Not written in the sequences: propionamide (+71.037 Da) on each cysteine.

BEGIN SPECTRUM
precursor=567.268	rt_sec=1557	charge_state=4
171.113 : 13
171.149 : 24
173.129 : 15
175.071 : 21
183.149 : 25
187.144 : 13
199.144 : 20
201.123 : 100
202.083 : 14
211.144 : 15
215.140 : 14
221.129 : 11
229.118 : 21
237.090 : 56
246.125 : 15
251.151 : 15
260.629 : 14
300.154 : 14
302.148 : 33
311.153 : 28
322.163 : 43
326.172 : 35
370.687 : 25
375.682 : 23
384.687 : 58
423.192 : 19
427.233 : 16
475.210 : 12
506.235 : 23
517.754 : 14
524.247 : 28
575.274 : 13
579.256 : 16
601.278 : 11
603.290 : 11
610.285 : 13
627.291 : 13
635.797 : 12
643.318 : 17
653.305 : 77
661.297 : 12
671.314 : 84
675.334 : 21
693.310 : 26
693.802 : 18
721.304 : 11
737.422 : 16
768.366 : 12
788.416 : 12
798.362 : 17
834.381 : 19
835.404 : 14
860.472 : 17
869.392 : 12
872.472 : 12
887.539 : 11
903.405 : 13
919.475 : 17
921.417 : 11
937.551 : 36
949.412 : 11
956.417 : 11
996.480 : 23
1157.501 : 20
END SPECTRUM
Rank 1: GDIHTFPLDLSNSAHHSLSSM
Posterior probability: 0.95
Modified residues: none
Intensity explained: 40%
Backbone bonds with an ion: 11 of 20
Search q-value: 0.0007
Neutral mass: 2265.043 Da
Matched peaks: y2 at 237.090 | y6 at 661.297 | y7 at 798.362 | y8 at 869.392 | y9 at 956.417 | y11 at 1157.501 | y11++ at 579.256 | y12++ at 635.797 | y13++ at 693.310 | b5 at 524.247 | b6 at 671.314 | b7 at 768.366 | b7++ at 384.687 | b9 at 996.480 | b5-H2O at 506.235 | b6-H2O at 653.305 | b7-H2O++ at 375.682 | a6 at 643.318 | int PLD at 326.172

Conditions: Proteolytic enzyme: trypsin. Tandem mass spectra were obtained on Orbitrap Exploris 240 by means of HCD fragmentation.